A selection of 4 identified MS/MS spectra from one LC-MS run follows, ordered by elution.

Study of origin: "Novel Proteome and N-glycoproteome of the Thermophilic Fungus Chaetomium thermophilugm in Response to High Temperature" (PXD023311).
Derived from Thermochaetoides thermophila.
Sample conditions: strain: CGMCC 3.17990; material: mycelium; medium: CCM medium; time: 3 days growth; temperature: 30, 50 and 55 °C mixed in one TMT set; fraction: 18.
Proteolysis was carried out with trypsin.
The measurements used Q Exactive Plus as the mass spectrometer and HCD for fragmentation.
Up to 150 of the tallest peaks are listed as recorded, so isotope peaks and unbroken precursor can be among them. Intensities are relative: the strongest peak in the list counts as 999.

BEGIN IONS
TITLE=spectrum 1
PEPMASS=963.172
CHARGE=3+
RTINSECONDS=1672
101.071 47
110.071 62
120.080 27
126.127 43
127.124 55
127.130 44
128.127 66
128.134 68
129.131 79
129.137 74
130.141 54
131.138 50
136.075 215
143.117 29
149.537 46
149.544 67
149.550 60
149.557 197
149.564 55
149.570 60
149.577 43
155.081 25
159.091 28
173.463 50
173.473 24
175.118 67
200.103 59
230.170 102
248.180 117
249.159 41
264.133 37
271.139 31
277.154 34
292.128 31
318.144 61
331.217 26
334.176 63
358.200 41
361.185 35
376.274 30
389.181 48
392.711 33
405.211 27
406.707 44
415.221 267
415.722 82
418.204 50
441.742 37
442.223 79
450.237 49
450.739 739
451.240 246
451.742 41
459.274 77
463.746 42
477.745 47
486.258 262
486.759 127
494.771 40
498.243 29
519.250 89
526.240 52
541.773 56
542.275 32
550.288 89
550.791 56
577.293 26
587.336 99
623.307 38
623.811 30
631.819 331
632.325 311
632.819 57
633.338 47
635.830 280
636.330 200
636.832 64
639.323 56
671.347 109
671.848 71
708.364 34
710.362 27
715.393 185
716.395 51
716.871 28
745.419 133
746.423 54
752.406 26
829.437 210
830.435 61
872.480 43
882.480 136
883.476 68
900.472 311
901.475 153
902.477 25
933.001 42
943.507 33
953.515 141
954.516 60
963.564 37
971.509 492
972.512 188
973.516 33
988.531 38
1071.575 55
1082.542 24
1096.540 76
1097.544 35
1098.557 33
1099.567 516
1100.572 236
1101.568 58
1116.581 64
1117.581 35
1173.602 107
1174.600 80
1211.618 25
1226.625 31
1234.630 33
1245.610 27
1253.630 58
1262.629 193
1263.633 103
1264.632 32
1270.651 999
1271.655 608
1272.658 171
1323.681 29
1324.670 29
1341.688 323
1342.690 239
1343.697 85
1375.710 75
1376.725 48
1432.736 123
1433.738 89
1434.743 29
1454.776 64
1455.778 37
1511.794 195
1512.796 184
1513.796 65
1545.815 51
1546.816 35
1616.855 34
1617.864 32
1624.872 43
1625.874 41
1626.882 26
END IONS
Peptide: [+229.1629]-TQQQNAAQYLGIAPGYAHLLTGADR selected as M+1
Chance of being right: 0.99
Runners-up: nothing close
Elemental formula: C124[13C]4H201N36[15N]O39; Observed mass: 2886.494 Da (M+1 peak); Order not shown by the fragments: A23-D24
Annotated peaks: Q immonium 101.07, H immonium 110.07, tag reporter 126.13, tag reporter 127.12, tag reporter 127.13, tag reporter 128.13, tag reporter 128.13, tag reporter 129.13, tag reporter 129.14, tag reporter 130.14, tag reporter 131.14, Y immonium 136.08, int. PG 155.08, y1+ 175.12, int. AQ 200.10, cleaved tag 230.17, int. YL-CO 249.16, int. QY-CO 264.13, int. AAQ 271.14, int. YL 277.15, int. QY 292.13, int. PGY 318.14, b1+ 331.22, int. YLG 334.18, y3+ 361.19, int. APGY 389.18, int. QYL 405.21, y4+ 418.20, y8++ 441.74, b2+ 459.27, y5+ 519.25, int. PGYAH 526.24, b3+ 587.34, y12++ 635.83, y12++ M+1 636.33, y12++ M+2 636.83, int. PGYAHL 639.32, y13++ 671.35, y13++ M+1 671.85, b4+ 715.39, b4+ M+1 716.40, y7+ 745.42, y7+ M+1 746.42, b5+ 829.44, b5+ M+1 830.44, a6+ 872.48, y8+ 882.48, y8+ M+1 883.48, b6+ 900.47, b6+ M+1 901.48, b6+ M+2 902.48, y9+ 953.52, y9+ M+1 954.52, b7+ 971.51, b7+ M+1 972.51, b7+ M+2 973.52, a8+ 1071.58, b8-NH3+ 1082.54, b8+ 1099.57, b8+ M+1 1100.57, b8+ M+2 1101.57, y10+ 1116.58, y10+ M+1 1117.58, y11+ 1173.60, y11+ M+1 1174.60, a9+ 1234.63, b9-NH3+ 1245.61, y12-NH3+ 1253.63, b9+ 1262.63, b9+ M+1 1263.63, b9+ M+2 1264.63, y12+ 1270.65, y12+ M+1 1271.66, y12+ M+2 1272.66, y13-H2O+ 1323.68, y13+ 1341.69, y13+ M+1 1342.69, y13+ M+2 1343.70, b10+ 1375.71, b11+ 1432.74, b11+ M+1 1433.74, b11+ M+2 1434.74, y14+ 1454.78, y14+ M+1 1455.78, y15+ 1511.79, y15+ M+1 1512.80, y15+ M+2 1513.80, b12+ 1545.82, b12+ M+1 1546.82, b13+ 1616.86, b13+ M+1 1617.86, y16+ 1624.87, y16+ M+1 1625.87, y16+ M+2 1626.88

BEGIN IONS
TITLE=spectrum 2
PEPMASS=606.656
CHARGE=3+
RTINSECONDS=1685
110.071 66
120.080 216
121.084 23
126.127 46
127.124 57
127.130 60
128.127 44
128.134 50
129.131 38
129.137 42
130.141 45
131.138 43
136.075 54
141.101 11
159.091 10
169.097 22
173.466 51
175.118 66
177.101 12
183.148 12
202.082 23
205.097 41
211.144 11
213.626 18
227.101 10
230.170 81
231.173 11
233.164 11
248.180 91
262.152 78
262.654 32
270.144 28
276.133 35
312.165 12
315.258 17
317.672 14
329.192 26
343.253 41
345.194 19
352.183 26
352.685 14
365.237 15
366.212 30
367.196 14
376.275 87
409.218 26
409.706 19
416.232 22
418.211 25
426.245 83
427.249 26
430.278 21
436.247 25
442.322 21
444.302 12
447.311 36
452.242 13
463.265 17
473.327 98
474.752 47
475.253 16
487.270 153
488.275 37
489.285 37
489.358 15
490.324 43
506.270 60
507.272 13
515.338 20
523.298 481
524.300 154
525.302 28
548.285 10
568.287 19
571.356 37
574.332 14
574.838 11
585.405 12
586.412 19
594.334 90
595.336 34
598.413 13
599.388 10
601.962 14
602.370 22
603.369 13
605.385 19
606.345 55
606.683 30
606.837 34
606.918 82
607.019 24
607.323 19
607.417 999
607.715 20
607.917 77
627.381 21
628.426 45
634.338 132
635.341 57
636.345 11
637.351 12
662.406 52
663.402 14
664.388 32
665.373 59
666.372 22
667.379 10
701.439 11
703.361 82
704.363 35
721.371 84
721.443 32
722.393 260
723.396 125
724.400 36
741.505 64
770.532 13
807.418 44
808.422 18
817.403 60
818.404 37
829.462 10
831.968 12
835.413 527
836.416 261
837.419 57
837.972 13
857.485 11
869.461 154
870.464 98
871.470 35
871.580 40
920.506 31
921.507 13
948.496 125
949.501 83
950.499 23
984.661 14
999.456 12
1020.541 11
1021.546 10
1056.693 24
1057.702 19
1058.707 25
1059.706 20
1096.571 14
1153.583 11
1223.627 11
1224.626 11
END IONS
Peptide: [+229.1629]-DAAFSNIFGAAPPPGR selected as M+1
Chance of being right: 0.99
Runners-up: nothing close
Elemental formula: C80[13C]4H126N21[15N]O23; Observed mass: 1816.946 Da (M+1 peak); Order not shown by the fragments: P14-G15
Annotated peaks: F immonium 120.08, F immonium M+1 121.08, tag reporter 126.13, tag reporter 127.12, tag reporter 127.13, tag reporter 128.13, tag reporter 128.13, tag reporter 129.13, tag reporter 129.14, tag reporter 130.14, tag reporter 131.14, int. AP-CO 141.10, int. AP 169.10, y1+ 175.12, int. FG-CO 177.10, int. SN 202.08, int. FG 205.10, y4++ 213.63, cleaved tag 230.17, cleaved tag M+1 231.17, y5++ 262.15, y5++ M+1 262.65, int. FGA 276.13, y3-NH3+ 312.17, y3+ 329.19, b1+ 345.19, y4-NH3+ 409.22, b2+ 416.23, y4+ 426.25, y4+ M+1 427.25, b3+ 487.27, b3+ M+1 488.28, y5-NH3+ 506.27, y5-NH3+ M+1 507.27, y5+ 523.30, y5+ M+1 524.30, y5+ M+2 525.30, y6+ 594.33, y6+ M+1 595.34, a4+ 606.35, b4+ 634.34, b4+ M+1 635.34, b4+ M+2 636.35, y7+ 665.37, y7+ M+1 666.37, y7+ M+2 667.38, b5-H2O+ 703.36, b5-H2O+ M+1 704.36, b5+ 721.37, y8+ 722.39, y8+ M+1 723.40, y8+ M+2 724.40, a6+ 807.42, a6+ M+1 808.42, b6-H2O+ 817.40, b6-H2O+ M+1 818.40, b6+ 835.41, b6+ M+1 836.42, b6+ M+2 837.42, y9+ 869.46, y9+ M+1 870.46, y9+ M+2 871.47, a7+ 920.51, a7+ M+1 921.51, b7+ 948.50, b7+ M+1 949.50, b7+ M+2 950.50, b10+ 1223.63, b10+ M+1 1224.63

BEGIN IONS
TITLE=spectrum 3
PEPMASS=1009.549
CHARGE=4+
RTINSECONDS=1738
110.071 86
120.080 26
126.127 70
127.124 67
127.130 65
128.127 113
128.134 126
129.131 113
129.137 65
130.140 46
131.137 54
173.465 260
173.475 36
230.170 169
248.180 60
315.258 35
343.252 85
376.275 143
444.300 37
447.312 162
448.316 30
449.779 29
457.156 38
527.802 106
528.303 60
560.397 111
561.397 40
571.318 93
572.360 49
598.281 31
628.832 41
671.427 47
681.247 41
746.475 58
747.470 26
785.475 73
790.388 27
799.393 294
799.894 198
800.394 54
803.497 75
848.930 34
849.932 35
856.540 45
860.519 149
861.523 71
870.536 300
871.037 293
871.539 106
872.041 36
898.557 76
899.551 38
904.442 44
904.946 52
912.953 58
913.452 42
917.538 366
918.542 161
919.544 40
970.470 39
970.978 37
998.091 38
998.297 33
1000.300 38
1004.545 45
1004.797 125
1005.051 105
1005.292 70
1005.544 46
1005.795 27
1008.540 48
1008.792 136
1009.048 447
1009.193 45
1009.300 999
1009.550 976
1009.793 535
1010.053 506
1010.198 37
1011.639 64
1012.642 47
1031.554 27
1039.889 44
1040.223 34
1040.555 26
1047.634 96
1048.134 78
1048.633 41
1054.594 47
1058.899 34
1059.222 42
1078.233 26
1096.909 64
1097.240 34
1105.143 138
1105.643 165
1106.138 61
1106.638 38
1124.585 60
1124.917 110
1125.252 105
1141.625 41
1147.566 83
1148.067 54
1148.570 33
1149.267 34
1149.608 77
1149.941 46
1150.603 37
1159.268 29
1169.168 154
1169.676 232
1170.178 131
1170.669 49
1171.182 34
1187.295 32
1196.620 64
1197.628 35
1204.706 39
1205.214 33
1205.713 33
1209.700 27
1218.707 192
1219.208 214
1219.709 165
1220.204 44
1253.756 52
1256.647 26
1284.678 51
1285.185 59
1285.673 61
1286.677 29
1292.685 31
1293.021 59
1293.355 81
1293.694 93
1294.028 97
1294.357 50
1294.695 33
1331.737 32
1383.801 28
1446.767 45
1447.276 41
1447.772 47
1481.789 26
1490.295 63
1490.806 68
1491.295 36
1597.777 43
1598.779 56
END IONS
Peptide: [+229.1629]-ITQVNLLLEEK[+229.1629]PGTVN[+0.9840]QVPEDDSHGGGWIAK[+229.1629] selected as M+2
Chance of being right: 0.85
Runners-up: nothing close
Elemental formula: C171[13C]12H293N42[15N]3O56; Observed mass: 4034.167 Da (M+2 peak); Order not shown by the fragments: L8-E9, E10-K11, P12-T14, P19-D21
Annotated peaks: H immonium 110.07, tag reporter 126.13, tag reporter 127.12, tag reporter 127.13, tag reporter 128.13, tag reporter 128.13, tag reporter 129.13, tag reporter 129.14, tag reporter 130.14, tag reporter 131.14, cleaved tag 230.17, a1+ 315.26, b1+ 343.25, y1+ 376.28, b2+ 444.30, y2+ 447.31, y2+ M+1 448.32, int. PEDD 457.16, y8++ 527.80, y8++ M+1 528.30, y3+ 560.40, y3+ M+1 561.40, y9++ 571.32, b3+ 572.36, int. PGTVN[+0.9840]Q 598.28, y10++ 628.83, b4+ 671.43, int. PEDDSH 681.25, y4+ 746.48, b5+ 785.48, y13-H2O++ 790.39, y13++ 799.39, y13++ M+1 799.89, y13++ M+2 800.39, y5+ 803.50, y14++ 848.93, y6+ 860.52, y6+ M+1 861.52, b11++ 870.54, b11++ M+1 871.04, b11++ M+2 871.54, b11++ M+3 872.04, b6+ 898.56, y15-NH3++ 904.44, y15-NH3++ M+1 904.95, y15++ 912.95, y15++ M+1 913.45, y7+ 917.54, y7+ M+1 918.54, y7+ M+2 919.54, y16++ 970.47, y16++ M+1 970.98, b14++ 998.09, parent-H2O++++ 1004.55, parent-NH3++++ 1004.80, parent-NH3++++ M+1 1005.05, parent-NH3++++ M+2 1005.29, parent-NH3++++ M+3 1005.54, parent++++ 1009.05, parent++++ M+1 1009.30, parent++++ M+2 1009.55, parent++++ M+3 1009.79, b7+ 1011.64, b7+ M+1 1012.64, b15++ 1047.63, b15++ M+1 1048.13, b15++ M+2 1048.63, y8+ 1054.59, b16++ 1105.14, b16++ M+1 1105.64, b16++ M+2 1106.14, b16++ M+3 1106.64, y9+ 1141.63, y20++ 1147.57, y20++ M+1 1148.07, y20++ M+2 1148.57, b17++ 1169.17, b17++ M+1 1169.68, b17++ M+2 1170.18, b18-H2O++ 1209.70, b18++ 1218.71, b18++ M+1 1219.21, b18++ M+2 1219.71, b18++ M+3 1220.20, b9+ 1253.76, y10+ 1256.65, b22++ 1446.77, b22++ M+1 1447.28, b22++ M+2 1447.77, b23-NH3++ 1481.79, b23++ 1490.30, b23++ M+1 1490.81, b23++ M+2 1491.30, y13+ 1597.78, y13+ M+1 1598.78

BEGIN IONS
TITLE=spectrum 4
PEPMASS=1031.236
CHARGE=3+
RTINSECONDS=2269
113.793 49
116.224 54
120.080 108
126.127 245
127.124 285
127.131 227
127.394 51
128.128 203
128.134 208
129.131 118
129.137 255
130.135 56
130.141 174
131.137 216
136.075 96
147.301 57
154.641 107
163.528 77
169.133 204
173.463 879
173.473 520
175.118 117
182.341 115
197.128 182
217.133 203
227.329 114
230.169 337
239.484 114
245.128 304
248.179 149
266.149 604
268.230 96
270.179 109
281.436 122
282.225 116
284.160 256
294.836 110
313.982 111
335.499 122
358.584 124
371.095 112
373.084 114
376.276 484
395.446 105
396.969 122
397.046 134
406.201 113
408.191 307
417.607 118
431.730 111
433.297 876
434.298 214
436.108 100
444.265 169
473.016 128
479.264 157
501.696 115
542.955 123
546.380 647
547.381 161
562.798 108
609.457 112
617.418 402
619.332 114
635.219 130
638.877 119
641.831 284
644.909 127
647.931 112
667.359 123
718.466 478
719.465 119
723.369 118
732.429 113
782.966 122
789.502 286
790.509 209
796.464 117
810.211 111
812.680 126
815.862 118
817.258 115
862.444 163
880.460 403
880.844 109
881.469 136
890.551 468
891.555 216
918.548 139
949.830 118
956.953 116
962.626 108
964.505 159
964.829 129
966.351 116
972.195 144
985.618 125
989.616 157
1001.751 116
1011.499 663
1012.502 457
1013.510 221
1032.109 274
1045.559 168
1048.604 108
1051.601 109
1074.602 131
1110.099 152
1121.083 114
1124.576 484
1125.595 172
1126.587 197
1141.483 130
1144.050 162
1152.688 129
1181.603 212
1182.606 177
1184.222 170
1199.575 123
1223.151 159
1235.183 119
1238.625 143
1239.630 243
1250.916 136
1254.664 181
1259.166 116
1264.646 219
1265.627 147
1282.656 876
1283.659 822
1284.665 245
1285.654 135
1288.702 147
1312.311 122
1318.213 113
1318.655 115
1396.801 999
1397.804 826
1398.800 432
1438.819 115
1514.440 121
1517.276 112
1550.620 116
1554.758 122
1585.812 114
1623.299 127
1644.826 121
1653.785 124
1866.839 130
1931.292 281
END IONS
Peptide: [+229.1629]-VDFSTTMLGTP[+15.9949]VSIPFYVTATALGK[+229.1629] selected as M+1
Chance of being right: 0.98
Runners-up: nothing close
Elemental formula: C137[13C]8H230N28[15N]2O41S; Observed mass: 3090.686 Da (M+1 peak); Order not shown by the fragments: V1-D2, F3-T6, P11-I14, P15-F16
Annotated peaks: F immonium 120.08, tag reporter 126.13, tag reporter 127.12, tag reporter 127.13, tag reporter 128.13, tag reporter 128.13, tag reporter 129.13, tag reporter 129.14, tag reporter 130.14, tag reporter 130.14, tag reporter 131.14, Y immonium 136.08, cleaved tag 230.17, y1+ 376.28, int. PFY 408.19, y2+ 433.30, y2+ M+1 434.30, b2+ 444.27, y3+ 546.38, y3+ M+1 547.38, y4+ 617.42, y5+ 718.47, y5+ M+1 719.47, y6+ 789.50, y6+ M+1 790.51, b6-H2O+ 862.44, b6+ 880.46, b6+ M+1 881.47, y7+ 890.55, y7+ M+1 891.56, y8+ 989.62, b7+ 1011.50, b7+ M+1 1012.50, b7+ M+2 1013.51, b8+ 1124.58, y9+ 1152.69, b9+ 1181.60, b9+ M+1 1182.61, a10+ 1254.66, b10-H2O+ 1264.65, b10+ 1282.66, b10+ M+1 1283.66, b10+ M+2 1284.67, y11+ 1396.80, y11+ M+1 1397.80, y11+ M+2 1398.80